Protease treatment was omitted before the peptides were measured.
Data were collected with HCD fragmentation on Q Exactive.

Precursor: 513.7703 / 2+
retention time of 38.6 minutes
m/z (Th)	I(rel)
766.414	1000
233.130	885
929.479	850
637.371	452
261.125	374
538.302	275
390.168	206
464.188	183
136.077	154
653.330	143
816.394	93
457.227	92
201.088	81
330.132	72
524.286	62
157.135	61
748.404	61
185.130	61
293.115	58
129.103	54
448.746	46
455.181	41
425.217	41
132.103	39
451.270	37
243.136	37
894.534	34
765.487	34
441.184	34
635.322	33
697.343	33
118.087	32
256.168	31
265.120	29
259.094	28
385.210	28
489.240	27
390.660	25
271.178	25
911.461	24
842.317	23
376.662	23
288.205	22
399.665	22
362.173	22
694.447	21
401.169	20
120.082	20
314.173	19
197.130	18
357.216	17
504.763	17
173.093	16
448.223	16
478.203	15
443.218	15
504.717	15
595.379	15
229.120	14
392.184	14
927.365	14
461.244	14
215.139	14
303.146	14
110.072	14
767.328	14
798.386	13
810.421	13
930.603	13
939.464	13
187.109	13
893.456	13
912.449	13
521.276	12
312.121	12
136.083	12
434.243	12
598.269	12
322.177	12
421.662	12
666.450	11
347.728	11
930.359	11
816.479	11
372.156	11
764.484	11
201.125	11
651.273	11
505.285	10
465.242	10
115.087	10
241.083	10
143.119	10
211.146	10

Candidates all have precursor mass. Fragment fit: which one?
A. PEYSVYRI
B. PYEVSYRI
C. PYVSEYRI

Select B (PYEVSYRI). Matches among the b and y ions: 8 for A, 12 for B and 8 for C.

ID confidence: secure
Ions assigned:
| m/z | ion |
|---|---|
| 132.103 | y1 |
| 288.205 | y2 |
| 451.270 | y3 |
| 538.302 | y4 |
| 637.371 | y5 |
| 766.414 | y6 |
| 929.479 | y7 |
| 465.242 | y7++ |
| 261.125 | b2 |
| 390.168 | b3 |
| 489.240 | b4 |
| 448.223 | b7++ |
| 271.178 | y2-NH3 |
| 434.243 | y3-NH3 |
| 521.276 | y4-NH3 |
| 748.404 | y6-H2O |
| 911.461 | y7-H2O |
| 912.449 | y7-NH3 |
| 372.156 | b3-H2O |
| 233.130 | a2 |
| 362.173 | a3 |
| 461.244 | a4 |
| 504.763 | precursor-H2O++ |
| 187.109 | int. VS |
| 201.125 | int. EV-CO |
| 229.120 | int. EV |
| 265.120 | int. YE-CO |
| 293.115 | int. YE |
| 392.184 | int. YEV |
| 136.077 | immonium Y |